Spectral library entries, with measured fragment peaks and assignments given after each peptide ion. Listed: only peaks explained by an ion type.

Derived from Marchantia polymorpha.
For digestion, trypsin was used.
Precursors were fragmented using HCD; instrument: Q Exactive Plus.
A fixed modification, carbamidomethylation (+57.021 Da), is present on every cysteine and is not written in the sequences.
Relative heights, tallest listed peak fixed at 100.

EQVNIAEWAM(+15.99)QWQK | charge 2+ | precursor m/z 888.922
101.071   46% [imm. Q]
102.055   33% [a1]
129.102   79% [y1-H2O]
130.086   30% [y1-NH3]
147.112   44% [y1]
159.091   25% [imm. W]
240.097   81% [b2-H2O]
241.081   16% [b2-NH3]
258.108   100% [b2]
258.142   21% [y2-NH3]
275.172   19% [y2]
299.169   27% [NIA internal]
339.164   45% [b3-H2O]
357.176   29% [b3]
453.206   21% [b4-H2O]
461.250   17% [y3]
566.288   38% [b5-H2O]
572.287   19% [y4-NH3]
807.374   47% [y6]
993.456   53% [y7]
1122.496   37% [y8]
1193.538   70% [y9]
Assignment confidence: 99%

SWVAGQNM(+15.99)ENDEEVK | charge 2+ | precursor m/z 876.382
129.102   6% [y1-H2O]
130.086   6% [y1-NH3]
147.113   20% [y1]
171.114   6% [VA internal]
246.123   31% [a2]
246.181   8% [y2]
274.118   100% [b2]
373.186   32% [b3]
444.222   7% [b4]
504.265   6% [y4]
619.286   5% [y5]
646.256   7% [y11-NH3^2]
654.777   6% [y11^2]
690.291   6% [y12^2]
733.325   5% [y6]
739.816   9% [y13^2]
862.373   9% [y7]
1009.414   8% [y8]
1059.452   7% [y9-CH4SO]
1251.513   8% [y10]
1308.524   24% [y11]
1379.569   28% [y12]
Assignment confidence: 99%

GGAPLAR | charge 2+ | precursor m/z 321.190
101.071   2% [GA-CO internal]
112.087   1% [imm. R-NH3]
115.050   13% [b2]
129.066   1% [GA internal]
141.102   3% [AP-CO internal]
158.092   3% [a3]
168.077   1% [b3-H2O]
169.097   3% [AP internal]
175.119   20% [y1]
183.149   12% [PL-CO internal]
186.087   10% [b3]
211.144   7% [PL internal]
228.650   100% [y4^2]
229.129   3% [y2-NH3]
246.156   20% [y2]
264.168   2% [y5^2]
282.181   2% [APL internal]
342.213   2% [y3-NH3]
359.239   35% [y3]
439.266   6% [y4-NH3]
456.292   89% [y4]
527.330   6% [y5]
Assignment confidence: 99%

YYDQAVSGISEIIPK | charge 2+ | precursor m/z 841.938
101.071   5% [imm. Q]
101.108   3% [imm. K]
129.102   8% [y1-H2O]
136.075   79% [imm. Y]
147.112   9% [y1]
200.102   5% [QA internal]
226.154   12% [y2-H2O]
244.092   19% [DQ internal]
244.165   100% [y2]
279.097   9% [YD internal]
299.138   79% [a2]
299.170   6% [QAV internal]
315.129   27% [DQA internal]
327.133   26% [b2]
330.164   8% [ISE internal]
357.248   22% [y3]
386.202   2% [QAVS internal]
407.156   13% [YDQ internal]
414.198   7% [DQAV internal]
442.159   25% [b3]
443.250   5% [ISEI internal]
470.334   6% [y4]
478.191   16% [YDQA internal]
542.221   3% [a4]
553.190   2% [b4-NH3]
570.217   9% [b4]
599.373   4% [y5]
612.352   3% [y12-H2O^2]
613.258   8% [a5]
623.242   3% [b5-H2O]
624.228   9% [b5-NH3]
641.256   21% [b5]
686.402   19% [y6]
712.328   2% [a6]
740.322   8% [b6]
809.338   2% [b7-H2O]
827.352   2% [b7]
856.511   24% [y8]
884.380   3% [b8]
943.543   71% [y9]
997.452   3% [b9]
1042.611   45% [y10]
1113.648   31% [y11]
1241.700   9% [y12]
1356.734   24% [y13]
Assignment confidence: 99%

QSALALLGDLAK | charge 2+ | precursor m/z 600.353
130.086   14% [y1-NH3]
218.148   20% [y2]
256.166   12% [ALA internal]
331.236   14% [y3]
383.192   100% [b4-NH3]
454.230   96% [b5-NH3]
503.282   62% [y5]
616.371   63% [y6]
729.449   81% [y7]
800.485   68% [y8]
Assignment confidence: 99%